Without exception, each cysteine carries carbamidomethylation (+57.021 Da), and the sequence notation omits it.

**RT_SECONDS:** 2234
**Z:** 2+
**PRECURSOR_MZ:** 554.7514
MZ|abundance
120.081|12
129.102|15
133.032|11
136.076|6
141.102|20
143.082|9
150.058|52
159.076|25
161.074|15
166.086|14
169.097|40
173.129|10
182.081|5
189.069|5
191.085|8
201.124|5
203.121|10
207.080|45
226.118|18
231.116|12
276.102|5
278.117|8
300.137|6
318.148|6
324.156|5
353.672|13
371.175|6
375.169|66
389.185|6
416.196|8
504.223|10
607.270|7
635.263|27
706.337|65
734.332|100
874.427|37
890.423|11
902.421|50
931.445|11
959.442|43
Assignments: y1 (150.06), y2 (207.08), y3 (278.12), y4 (375.17), y8 (890.42), b4 (504.22), b5 (635.26), b6 (734.33), b7²⁺ (416.20), b8 (902.42), b9 (959.44), y2-H2O (189.07), a2 (191.09), a5 (607.27), a6 (706.34), a8 (874.43), a9 (931.45), int. PA-CO (141.10), int. PA (169.10), int. MV-CO (203.12), int. PAG (226.12), int. MV (231.12)
Assignment: SMERMVPAGM, confident, 99%
Mods: none; Matched intensity: 79%; Protein match: Heterogeneous nuclear ribonucleoprotein M (HNRNPM, P52272); Species: Homo sapiens; Measured neutral mass: 1107.488 Da; Peptide ends: one end was not made by the enzyme; Order taken from the database: S1-M2, E3-R4

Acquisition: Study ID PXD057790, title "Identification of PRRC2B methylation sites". Source organism: Homo sapiens. Sample conditions: strain: HEK 293T; extract: chymotrypsin digest. The peptides come from proteins digested with chymotrypsin. MS/MS on Q Exactive, fragmentation by HCD.